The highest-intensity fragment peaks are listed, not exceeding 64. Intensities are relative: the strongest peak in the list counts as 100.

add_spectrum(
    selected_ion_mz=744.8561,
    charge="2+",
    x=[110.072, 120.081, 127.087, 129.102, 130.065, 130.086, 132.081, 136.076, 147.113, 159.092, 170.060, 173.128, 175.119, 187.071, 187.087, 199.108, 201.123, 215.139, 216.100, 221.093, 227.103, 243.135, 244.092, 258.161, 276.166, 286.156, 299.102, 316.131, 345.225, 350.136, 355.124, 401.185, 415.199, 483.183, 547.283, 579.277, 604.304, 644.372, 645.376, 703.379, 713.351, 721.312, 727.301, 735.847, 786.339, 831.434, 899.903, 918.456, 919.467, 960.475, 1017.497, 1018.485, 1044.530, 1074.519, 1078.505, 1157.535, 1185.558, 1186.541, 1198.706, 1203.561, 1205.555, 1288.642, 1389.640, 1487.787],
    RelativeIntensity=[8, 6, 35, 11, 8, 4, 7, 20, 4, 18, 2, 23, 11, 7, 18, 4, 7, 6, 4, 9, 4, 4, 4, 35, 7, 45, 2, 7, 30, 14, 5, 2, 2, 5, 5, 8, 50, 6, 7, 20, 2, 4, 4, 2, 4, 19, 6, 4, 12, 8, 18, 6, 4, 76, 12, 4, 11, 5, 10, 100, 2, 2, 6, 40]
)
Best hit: VWEGGEQVGSDGLR
Conf.: confident, 99%
Lower-ranked matches: -
Modifications: none; Molecular formula: C63H97N19O23; Calculated monoisotopic mass: 1487.7005 Da; Precursor error: -1.9 ppm; Intensity explained: 58%; Bond coverage: 11 of 13; Source protein: Cytochrome P450 (SMACR_05258, A0A8S8ZUG8); Residues: 516-529; Species: Sordaria macrospora
Annotated peaks: {"159.092": "imm W", "175.119": "y1", "187.071": "internal EG", "244.092": "internal EGG", "258.161": "a2", "286.156": "b2", "316.131": "internal WE", "345.225": "y3", "415.199": "b3", "547.283": "y5", "604.304": "y6", "703.379": "y7", "735.847": "p-18^2", "786.339": "b7", "831.434": "y8", "960.475": "y9", "1017.497": "y10", "1074.519": "y11", "1185.558": "y12-18", "1186.541": "y12-17", "1203.561": "y12", "1389.640": "y13"}

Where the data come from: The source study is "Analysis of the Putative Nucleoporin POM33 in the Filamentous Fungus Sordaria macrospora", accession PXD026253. This one is from Sordaria macrospora. Sample conditions: material: mycelium; medium: biomalt maize medium (BMM), liquid; time: 3 days growth; extract: anti-TagRFP-T pulldown, in-gel tryptic digest. Protease for the digest: trypsin. The mass spectrometer was Q Exactive HF. Charge deconvolution was applied to those fragments whose charge was readable.